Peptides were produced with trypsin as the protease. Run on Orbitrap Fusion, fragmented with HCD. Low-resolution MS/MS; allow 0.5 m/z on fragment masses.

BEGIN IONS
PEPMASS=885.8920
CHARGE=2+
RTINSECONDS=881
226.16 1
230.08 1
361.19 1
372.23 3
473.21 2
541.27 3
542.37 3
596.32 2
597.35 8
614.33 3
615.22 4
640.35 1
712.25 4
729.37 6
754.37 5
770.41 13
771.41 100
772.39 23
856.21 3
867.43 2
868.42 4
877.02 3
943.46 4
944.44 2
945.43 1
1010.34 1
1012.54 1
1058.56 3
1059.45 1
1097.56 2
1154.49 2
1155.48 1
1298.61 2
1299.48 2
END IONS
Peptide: GADNDGSGSESGYTTPKK
Certainty: fairly confident, 90%
Modifications: none
Molecular formula: C71H111N21O32
Calculated mass: 1769.7704 Da
Mass error: -0.5 ppm
Explained intensity: 3%
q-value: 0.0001
Protein's organism: Mus musculus
Precursor neutral mass: 1769.769 Da
Stretches of unproven order: G1-T15, P16-K18
Annotation:
y3 372.23
precursor-H2O++ 877.02